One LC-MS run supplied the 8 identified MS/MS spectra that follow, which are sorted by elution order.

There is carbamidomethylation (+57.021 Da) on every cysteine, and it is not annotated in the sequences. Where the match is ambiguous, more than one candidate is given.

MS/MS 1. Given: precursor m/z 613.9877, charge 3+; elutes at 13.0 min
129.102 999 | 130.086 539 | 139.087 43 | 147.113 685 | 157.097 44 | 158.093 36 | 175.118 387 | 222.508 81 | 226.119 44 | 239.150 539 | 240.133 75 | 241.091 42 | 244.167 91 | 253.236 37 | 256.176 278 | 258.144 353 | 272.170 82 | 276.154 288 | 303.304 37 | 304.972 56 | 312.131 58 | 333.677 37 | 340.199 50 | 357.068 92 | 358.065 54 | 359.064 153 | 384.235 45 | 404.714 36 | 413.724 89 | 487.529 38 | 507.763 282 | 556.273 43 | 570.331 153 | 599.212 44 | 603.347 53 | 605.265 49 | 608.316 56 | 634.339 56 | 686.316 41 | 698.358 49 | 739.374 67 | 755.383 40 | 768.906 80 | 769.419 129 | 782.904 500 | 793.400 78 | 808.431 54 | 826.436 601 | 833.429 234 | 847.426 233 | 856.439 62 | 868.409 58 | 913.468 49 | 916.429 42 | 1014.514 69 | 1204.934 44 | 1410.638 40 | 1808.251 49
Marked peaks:
ion	m/z
y_1+ +K	147.11
y_2+ +E	276.15
y_8+	913.47
b_2+ +VR	256.18
b_7+	826.44
b_7++	413.72
b_9+ +TS	1014.51
b_9++	507.76
b_11++ +PR	634.34
b_14++ +PAE	782.90
b_15++ +E	847.43
y_1-H2O+	129.10
y_1-NH3+	130.09
y_2-H2O+	258.14
y_10-H2O++	556.27
b_2-NH3+	239.15
b_7-H2O+	808.43
b_7-H2O++	404.71
prec-NH3+++	608.32
Proposed peptide: VRPTKEDTSPRPAEEK
How sure: 0.90
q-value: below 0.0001

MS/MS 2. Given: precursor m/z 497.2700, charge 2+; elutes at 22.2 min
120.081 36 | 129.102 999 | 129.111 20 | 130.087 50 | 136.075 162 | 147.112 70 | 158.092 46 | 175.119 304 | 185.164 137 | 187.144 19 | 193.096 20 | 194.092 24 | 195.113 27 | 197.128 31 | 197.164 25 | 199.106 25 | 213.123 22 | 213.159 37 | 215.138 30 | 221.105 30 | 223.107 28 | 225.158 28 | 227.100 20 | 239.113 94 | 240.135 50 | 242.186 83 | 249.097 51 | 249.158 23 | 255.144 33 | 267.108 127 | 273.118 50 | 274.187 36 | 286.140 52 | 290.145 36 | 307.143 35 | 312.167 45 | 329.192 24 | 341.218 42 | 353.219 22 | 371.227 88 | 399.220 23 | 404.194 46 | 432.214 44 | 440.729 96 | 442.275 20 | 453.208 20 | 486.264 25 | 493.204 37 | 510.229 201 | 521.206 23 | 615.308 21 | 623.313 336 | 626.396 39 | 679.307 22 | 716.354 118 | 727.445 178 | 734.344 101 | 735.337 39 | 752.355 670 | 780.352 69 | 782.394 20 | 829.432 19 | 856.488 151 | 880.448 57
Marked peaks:
ion	m/z
y_1+ +R	175.12
y_2+ +D	290.15
y_3+ +Y	453.21
y_4+ +G	510.23
y_5+ +L	623.31
y_6+ +E	752.36
y_7+ +K	880.45
y_7++	440.73
b_2+ +LK	242.19
b_3+ +E	371.23
y_1-NH3+	158.09
y_2-NH3+	273.12
y_4-NH3+	493.20
y_6-H2O+	734.34
y_7-NH3++	432.21
b_2-NH3+	225.16
b_3-H2O+	353.22
Imm-Y	136.08
Proposed peptide: LKELGYDR
How sure: 0.99
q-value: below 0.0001

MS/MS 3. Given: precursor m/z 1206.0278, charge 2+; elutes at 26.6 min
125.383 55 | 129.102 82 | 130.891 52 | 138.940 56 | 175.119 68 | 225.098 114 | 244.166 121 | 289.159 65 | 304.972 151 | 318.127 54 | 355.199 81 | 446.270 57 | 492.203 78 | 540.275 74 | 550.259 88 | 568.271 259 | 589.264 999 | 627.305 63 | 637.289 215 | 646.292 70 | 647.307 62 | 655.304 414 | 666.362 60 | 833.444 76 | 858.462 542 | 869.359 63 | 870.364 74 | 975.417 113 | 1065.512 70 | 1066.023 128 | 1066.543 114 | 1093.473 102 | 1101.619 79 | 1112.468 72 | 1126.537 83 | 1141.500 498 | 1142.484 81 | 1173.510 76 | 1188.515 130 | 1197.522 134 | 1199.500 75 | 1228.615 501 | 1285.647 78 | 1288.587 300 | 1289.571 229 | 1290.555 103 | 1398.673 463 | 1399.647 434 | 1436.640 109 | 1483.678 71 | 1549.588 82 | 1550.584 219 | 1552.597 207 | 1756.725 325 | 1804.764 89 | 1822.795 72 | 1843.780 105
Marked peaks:
ion	m/z
y_5+	492.20
y_6+ +P	589.26
y_7+ +G	646.29
y_11+	975.42
y_12+ +H	1112.47
y_13+ +S	1199.50
y_19+	1756.73
y_20+ +S	1843.78
b_3+ +ETS	318.13
b_5+ +LH	568.27
b_6+ +S	655.30
b_11+	1141.50
b_14+ +ASH	1436.64
b_19+	1822.80
y_10-H2O+	870.36
b_5-H2O+	550.26
b_6-H2O+	637.29
b_19-H2O+	1804.76
a_5+	540.28
a_6+	627.31
prec-NH3++	1197.52
internal HS	225.10
Proposed peptide: ETSLHSPSNTSASHSQGGGPPTSGM
How sure: 0.90
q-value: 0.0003

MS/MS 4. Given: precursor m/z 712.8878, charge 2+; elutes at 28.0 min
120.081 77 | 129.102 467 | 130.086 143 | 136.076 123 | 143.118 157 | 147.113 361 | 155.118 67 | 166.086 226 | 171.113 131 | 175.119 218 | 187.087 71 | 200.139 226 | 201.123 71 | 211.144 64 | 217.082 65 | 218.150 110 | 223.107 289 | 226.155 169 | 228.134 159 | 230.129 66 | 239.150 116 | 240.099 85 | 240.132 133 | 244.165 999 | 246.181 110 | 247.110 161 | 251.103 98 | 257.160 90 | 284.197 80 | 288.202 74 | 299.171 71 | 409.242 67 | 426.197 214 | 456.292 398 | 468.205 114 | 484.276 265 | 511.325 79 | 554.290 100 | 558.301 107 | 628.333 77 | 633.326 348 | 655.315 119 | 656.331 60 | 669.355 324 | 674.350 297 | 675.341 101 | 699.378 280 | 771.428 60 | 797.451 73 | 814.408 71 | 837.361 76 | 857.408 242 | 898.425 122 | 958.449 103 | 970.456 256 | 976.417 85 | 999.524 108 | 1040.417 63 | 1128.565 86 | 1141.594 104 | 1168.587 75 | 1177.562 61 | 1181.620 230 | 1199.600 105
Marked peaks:
ion	m/z
y_1+ +K	147.11
y_2+ +P	244.17
y_7+	669.36
y_8+ +K	797.45
y_11+ +SEQ	1141.59
b_2+ +GL	171.11
b_3+ +L	284.20
b_6+ +SEQ	628.33
b_12+	1181.62
y_1-H2O+	129.10
y_1-NH3+	130.09
y_2-H2O+	226.16
y_6-H2O+	554.29
a_2+	143.12
internal PVGGD	426.20
Proposed peptide: GLLSEQKPVGGDPK
How sure: 0.90
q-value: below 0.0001

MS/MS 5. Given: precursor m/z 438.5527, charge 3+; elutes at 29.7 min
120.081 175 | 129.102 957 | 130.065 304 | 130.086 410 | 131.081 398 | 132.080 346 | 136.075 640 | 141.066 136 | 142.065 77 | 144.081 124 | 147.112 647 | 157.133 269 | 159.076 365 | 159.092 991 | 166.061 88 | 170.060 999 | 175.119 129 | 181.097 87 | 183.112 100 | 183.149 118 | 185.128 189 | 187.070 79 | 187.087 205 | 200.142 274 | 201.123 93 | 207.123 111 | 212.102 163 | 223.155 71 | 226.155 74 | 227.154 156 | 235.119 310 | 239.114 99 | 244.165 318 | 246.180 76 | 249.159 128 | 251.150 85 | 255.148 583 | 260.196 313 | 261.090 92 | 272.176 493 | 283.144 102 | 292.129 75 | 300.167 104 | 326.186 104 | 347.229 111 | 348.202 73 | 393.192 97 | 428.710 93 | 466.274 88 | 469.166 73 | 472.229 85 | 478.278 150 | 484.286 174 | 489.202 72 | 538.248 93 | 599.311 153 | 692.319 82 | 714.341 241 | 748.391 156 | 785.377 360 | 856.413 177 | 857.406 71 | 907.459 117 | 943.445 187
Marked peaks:
ion	m/z
y_1+ +K	147.11
y_2+ +V	246.18
y_3+ +T	347.23
y_4+ +H	484.29
y_5+ +D	599.31
y_6+ +D	714.34
y_7+ +A	785.38
y_7++	393.19
y_8+ +A	856.41
y_8++	428.71
y_9+ +S	943.45
y_9++	472.23
b_2+ +WL	300.17
y_1-H2O+	129.10
y_1-NH3+	130.09
y_4-H2O+	466.27
a_2+	272.18
internal DDHT	469.17
Imm-W	159.09
Proposed peptide: WLASAADDHTVK
How sure: 0.99
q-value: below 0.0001

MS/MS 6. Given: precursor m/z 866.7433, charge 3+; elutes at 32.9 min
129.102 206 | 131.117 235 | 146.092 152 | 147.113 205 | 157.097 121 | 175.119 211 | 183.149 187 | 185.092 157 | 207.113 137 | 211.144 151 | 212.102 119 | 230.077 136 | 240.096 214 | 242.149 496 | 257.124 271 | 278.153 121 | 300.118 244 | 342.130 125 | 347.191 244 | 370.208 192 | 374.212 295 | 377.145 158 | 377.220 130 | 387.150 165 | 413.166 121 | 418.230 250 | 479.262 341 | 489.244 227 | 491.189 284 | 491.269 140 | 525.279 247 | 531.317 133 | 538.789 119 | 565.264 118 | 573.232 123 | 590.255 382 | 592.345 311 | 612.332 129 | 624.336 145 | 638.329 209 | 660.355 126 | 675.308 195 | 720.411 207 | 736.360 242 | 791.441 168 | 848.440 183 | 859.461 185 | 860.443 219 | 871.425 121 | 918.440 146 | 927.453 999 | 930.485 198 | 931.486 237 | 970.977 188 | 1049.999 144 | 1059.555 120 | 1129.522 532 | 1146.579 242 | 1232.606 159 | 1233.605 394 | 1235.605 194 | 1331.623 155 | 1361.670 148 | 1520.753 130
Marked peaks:
ion	m/z
y_1+ +R	175.12
y_3+ +QA	374.21
y_4+ +D	489.24
y_6+ +AD	675.31
y_8+ +KD	918.44
y_10+ +PN	1129.52
y_10++	565.26
y_12+ +TT	1331.62
y_17++	927.45
y_18++ +S	970.98
y_20++ +SA	1050.00
b_2+ +LP	211.14
y_7-NH3++	387.15
a_2+	183.15
internal PSD	300.12
internal PPLSQT	624.34
Proposed peptide: LPSDSSASPPLSQTTPNKDADDQAR
How sure: 0.90
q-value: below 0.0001
Likely also present: LQQQSSQAAQELAAEK, charge 2, m/z 865.43; its peaks: y_1+ 147.11, b_2+ 242.15, y_3+ 347.19, b_3+ 370.21, y_4+ 418.23, y_5+ 531.32, y_6+ 660.36, b_8+ 871.43, y_9+ 930.49, y_12+ 1232.61

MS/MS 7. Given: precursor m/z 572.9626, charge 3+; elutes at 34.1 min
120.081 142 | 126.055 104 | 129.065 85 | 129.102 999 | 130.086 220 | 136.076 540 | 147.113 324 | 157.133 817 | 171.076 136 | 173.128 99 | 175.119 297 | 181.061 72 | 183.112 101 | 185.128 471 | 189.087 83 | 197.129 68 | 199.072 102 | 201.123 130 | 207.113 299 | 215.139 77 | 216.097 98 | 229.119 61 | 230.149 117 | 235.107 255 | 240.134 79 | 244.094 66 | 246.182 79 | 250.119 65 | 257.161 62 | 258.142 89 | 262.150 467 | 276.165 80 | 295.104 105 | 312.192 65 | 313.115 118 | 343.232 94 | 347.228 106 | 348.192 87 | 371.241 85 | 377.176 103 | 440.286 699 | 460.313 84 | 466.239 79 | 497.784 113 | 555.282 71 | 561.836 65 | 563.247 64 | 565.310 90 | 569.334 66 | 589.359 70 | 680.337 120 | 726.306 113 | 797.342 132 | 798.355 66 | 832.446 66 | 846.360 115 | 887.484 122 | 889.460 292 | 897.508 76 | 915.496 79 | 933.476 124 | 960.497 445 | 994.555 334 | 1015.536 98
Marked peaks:
ion	m/z
y_1+ +K	147.11
y_2+ +V	246.18
y_3+ +P	343.23
y_4+ +P	440.29
y_5+ +E	569.33
y_9+	897.51
y_10+ +P	994.56
y_10++	497.78
y_11++ +K	561.84
y_1-H2O+	129.10
y_1-NH3+	130.09
y_5-H2O++	276.17
b_2-H2O+	199.07
b_3-H2O+	313.12
a_2+	189.09
internal GGT	216.10
internal PGGTLE	555.28
Imm-Y	136.08
Proposed peptide: ESNYTKPGGTLEPPVK
How sure: 0.99
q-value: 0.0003

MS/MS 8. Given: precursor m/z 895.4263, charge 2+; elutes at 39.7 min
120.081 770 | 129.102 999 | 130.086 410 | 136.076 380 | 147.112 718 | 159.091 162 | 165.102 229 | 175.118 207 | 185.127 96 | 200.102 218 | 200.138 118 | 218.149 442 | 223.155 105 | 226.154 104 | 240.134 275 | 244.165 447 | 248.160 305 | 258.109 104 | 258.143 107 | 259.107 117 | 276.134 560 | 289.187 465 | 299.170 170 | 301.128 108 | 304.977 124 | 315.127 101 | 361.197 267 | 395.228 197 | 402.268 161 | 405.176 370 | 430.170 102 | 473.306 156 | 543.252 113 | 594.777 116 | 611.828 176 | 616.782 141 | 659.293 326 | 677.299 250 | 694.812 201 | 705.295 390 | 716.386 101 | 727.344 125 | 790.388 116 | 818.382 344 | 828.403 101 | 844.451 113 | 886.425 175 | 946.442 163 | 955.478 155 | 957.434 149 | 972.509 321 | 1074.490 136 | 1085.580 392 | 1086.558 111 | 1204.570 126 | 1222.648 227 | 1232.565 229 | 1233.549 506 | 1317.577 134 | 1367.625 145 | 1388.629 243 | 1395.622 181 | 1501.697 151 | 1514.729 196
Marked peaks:
ion	m/z
y_1+ +K	147.11
y_2+ +T	248.16
y_3+ +F	395.23
b_6+	727.34
b_7+ +T	828.40
b_8+ +E	957.43
b_9++ +Q	543.25
b_10+ +F	1232.57
b_10++	616.78
b_11+ +Y	1395.62
y_1-H2O+	129.10
y_1-NH3+	130.09
a_10+	1204.57
a_11+	1367.63
prec-H2O++	886.43
Imm-F	120.08
Imm-Y	136.08
Proposed peptide: RANQQETEQFYFTK
How sure: 0.99
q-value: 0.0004
Likely also present: FQEYHIQQNEALAAK, charge 2, m/z 895.45; its peaks: y_2+ 218.15, b_2+ 276.13, y_3+ 289.19, y_4+ 402.27, b_3+ 405.18, y_5+ 473.31, b_5+ 705.30, b_6+ 818.38, y_8+ 844.45, b_7+ 946.44, y_9+ 972.51, y_11+ 1222.65, b_10+ 1317.58, b_11+ 1388.63, b_12+ 1501.70

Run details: Taxonomy: Mus musculus. The sample: material: male germ cells; time: round spermatids; fraction: fraction 1. The proteins had been digested by trypsin. Fragmentation: HCD; instrument: Q Exactive HF.